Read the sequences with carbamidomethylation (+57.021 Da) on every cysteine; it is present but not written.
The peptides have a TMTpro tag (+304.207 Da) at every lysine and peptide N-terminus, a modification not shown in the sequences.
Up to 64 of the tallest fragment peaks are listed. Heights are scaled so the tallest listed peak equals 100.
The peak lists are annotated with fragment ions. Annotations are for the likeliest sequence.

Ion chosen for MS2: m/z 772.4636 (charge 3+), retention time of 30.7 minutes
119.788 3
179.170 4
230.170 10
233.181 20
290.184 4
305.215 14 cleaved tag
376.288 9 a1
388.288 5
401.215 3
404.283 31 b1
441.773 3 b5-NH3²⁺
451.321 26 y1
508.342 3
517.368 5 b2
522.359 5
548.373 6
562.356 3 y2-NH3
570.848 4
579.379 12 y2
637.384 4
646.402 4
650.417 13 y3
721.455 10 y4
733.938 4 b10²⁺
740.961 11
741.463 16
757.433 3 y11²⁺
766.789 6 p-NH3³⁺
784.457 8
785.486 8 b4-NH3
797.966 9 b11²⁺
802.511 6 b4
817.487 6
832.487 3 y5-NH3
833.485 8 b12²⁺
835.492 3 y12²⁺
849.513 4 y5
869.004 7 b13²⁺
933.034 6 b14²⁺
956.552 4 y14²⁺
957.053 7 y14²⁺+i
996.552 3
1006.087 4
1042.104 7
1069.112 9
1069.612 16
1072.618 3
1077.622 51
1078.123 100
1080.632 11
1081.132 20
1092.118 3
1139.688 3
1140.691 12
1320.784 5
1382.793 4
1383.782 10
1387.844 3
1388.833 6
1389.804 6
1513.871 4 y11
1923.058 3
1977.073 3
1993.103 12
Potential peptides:
  VIERPPLTQQQAAQK 0.99
Modifications: only the fixed ones; Chemical formula: C90[13C]14H177N25[15N]4O29; Explained intensity: 34%; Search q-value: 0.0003; Measured neutral mass: 2314.369 Da

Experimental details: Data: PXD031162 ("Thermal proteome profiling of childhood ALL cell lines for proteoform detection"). The sample analysed here came from Homo sapiens. Cells heated 3 min at 8 temperatures (41–63 °C), freeze-thaw lysis, soluble fraction digested with Lys-C/trypsin, TMTpro 16-plex labeled (two cell lines per set), HiRIEF fractionation (pI 3-10), nanoLC C18 on Q Exactive HF, DDA top5 HCD. Recorded for this sample: material: cells; health: childhood B cell precursor acute lymphoblastic leukemia; extract: soluble protein after heat treatment; fraction: 57. Digested with trypsin. The instrument in this experiment was Q Exactive HF; ions were fragmented by HCD.